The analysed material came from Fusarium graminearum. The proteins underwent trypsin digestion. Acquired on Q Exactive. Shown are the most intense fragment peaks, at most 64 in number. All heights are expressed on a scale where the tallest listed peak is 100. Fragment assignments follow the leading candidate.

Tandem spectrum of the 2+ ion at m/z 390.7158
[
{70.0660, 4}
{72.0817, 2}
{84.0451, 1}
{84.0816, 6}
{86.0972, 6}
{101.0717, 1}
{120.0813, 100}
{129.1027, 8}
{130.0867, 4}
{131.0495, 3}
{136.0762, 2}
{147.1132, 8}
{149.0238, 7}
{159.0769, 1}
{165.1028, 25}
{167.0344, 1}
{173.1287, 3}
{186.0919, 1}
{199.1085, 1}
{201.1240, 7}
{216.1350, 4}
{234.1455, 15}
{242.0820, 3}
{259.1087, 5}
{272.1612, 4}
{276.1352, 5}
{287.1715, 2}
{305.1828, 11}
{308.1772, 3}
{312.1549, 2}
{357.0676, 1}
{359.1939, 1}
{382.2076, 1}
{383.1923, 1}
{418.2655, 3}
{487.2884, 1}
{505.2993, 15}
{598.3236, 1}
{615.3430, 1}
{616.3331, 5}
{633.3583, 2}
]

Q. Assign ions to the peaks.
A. {"y1 +K": 147.1132, "y2 +S": 234.1455, "y3 +A": 305.1828, "y4 +L": 418.2655, "y5 +S": 505.2993, "y6 +Q": 633.3583, "b2 +FQ": 276.1352, "y1-H2O": 129.1027, "y1-NH3": 130.0867, "y2-H2O": 216.1350, "y3-H2O": 287.1715, "y4-NH3²⁺": 201.1240, "y5-H2O": 487.2884, "y6-H2O": 615.3430, "y6-NH3": 616.3331, "y6-H2O²⁺": 308.1772, "b2-NH3": 259.1087, "prec-NH3²⁺": 382.2076, "int AS": 159.0769, "int SLA": 272.1612, "int SLAS": 359.1939, "imm. Q-NH3": 84.0451, "imm. K-NH3": 84.0816, "imm. L/I": 86.0972, "imm. Q": 101.0717, "imm. F": 120.0813}

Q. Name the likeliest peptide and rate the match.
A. FQSLASK (prob. 99%)

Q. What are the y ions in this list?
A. y1, y2, y3, y4, y5 and y6.

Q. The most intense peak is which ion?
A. Peak m/z 120.0813 -> imm. F: the immonium ion of phenylalanine.

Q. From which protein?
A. Uncharacterized protein (FUG_LOCUS459902, A0A2H3HB87, Gibberella zeae), residues 193 to 199.